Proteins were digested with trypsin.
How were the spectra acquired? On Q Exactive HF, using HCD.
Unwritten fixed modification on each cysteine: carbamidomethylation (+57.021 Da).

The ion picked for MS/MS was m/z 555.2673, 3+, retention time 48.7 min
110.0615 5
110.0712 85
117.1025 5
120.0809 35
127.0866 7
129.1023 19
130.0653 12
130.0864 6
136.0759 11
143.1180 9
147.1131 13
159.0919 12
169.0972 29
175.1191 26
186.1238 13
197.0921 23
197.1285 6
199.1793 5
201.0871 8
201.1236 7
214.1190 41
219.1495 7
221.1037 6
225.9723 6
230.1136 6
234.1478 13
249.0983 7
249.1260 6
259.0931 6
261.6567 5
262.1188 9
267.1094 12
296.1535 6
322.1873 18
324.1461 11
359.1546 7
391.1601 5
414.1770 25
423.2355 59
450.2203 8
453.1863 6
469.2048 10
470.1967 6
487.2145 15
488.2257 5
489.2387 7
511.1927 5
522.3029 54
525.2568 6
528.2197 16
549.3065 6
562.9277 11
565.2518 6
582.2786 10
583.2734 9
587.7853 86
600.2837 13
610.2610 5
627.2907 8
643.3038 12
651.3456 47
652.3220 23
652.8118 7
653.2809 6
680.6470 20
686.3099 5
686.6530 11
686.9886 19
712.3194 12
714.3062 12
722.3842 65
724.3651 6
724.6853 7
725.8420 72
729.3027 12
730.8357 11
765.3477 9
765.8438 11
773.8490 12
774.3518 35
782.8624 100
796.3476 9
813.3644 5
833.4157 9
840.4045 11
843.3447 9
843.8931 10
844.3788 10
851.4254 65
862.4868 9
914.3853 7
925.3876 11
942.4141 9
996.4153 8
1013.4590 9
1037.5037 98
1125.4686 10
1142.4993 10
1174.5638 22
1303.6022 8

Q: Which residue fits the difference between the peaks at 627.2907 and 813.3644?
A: The gap comes to 186.0737. The residue that fits is tryptophan (W), residue mass 186.0793.

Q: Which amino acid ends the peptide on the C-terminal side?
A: It is arginine (R).

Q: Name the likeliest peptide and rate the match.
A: VNFEHWEAEVTFR
Confidence in the match: high
Close rivals: none close

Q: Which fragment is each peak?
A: imm(H) = 110.0712, imm(F) = 120.0809, imm(W) = 159.0919, y1 = 175.1191, a2 = 186.1238, b2-NH3 = 197.0921, int(EA) = 201.0871, int(VT) = 201.1236, b2 = 214.1190, int(EH-H2O) = 249.0983, y4(2+) = 261.6567, int(NF) = 262.1188, int(EH) = 267.1094, y2 = 322.1873, int(HW) = 324.1461, int(NFE) = 391.1601, int(FEH) = 414.1770, y3 = 423.2355, int(EHW) = 453.1863, y4 = 522.3029, int(NFEH) = 528.2197, y9(2+) = 587.7853, b5-NH3 = 610.2610, b5 = 627.2907, y10-H2O(2+) = 643.3038, y5 = 651.3456, y6 = 722.3842, y11(2+) = 725.8420, y12-NH3(2+) = 774.3518, y12(2+) = 782.8624, b6-NH3 = 796.3476, b6 = 813.3644, y7-H2O = 833.4157, y7 = 851.4254, b7-NH3 = 925.3876, b7 = 942.4141, b8-NH3 = 996.4153, y8 = 1037.5037, b9-NH3 = 1125.4686, b9 = 1142.4993, y9 = 1174.5638, y10 = 1303.6022

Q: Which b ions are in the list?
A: b2, b5, b6, b7 and b9.

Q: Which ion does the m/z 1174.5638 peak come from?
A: Peak at m/z 1174.5638, assigned y9: the last 9 residues (HWEAEVTFR), charge 1+.

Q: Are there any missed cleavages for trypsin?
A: It has none.